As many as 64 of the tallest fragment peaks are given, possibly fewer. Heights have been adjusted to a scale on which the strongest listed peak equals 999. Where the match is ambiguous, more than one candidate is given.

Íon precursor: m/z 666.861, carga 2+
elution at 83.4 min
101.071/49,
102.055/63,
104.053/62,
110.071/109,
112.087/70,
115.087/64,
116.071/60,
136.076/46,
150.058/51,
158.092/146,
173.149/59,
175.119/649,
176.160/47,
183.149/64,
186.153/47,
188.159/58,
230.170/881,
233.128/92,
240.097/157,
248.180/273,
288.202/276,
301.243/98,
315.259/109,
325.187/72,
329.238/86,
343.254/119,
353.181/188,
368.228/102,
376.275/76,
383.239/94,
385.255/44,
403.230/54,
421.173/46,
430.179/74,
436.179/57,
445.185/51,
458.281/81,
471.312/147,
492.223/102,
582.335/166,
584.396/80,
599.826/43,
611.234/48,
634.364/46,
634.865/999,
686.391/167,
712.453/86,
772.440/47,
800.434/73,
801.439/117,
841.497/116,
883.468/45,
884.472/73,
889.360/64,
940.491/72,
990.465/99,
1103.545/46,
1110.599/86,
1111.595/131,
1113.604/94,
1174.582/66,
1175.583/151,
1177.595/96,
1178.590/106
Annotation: 175.119 y1 +R, 492.223 y4 +MGE, 990.465 y8, 343.254 b1 +(+229.16)-I, 471.312 b2 +Q, 584.396 b3 +L, 712.453 b4 +Q, 841.497 b5 +E, 158.092 y1-NH3, 315.259 a1, 101.071 imm Q, 102.055 imm E, 104.053 imm M, 112.087 imm R-NH3, 230.170 intact tag
Best candidate: (+229.16)-IQLQEMGER
ID confidence: very strong
Close rivals: nothing close
Mods: a TMT 6/10/11-plex tag on the N-terminus; Theoretical neutral mass: 1331.7070 Da; Matched intensity: 35%; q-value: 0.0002; Protein match: Nesprin-1 (Syne1, Q6ZWR6); Order not fixed by the main ion series: M6-E8

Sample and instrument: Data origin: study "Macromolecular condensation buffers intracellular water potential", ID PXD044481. The sample originates from Mus musculus. Lysis in urea, Lys-C/trypsin digestion, TMT10plex labelling, pooled, basic pH reverse-phase fractionation into 18 fractions, nanoLC-MS/MS on Q Exactive Plus, data-dependent acquisition. Sample conditions: material: primary lung fibroblasts; tmt channels: control, hypoosmotic, hyperosmotic, low temperature, high temperature (duplicates) mixed in one run. Digestion of the proteins employed trypsin. Frag. method: HCD.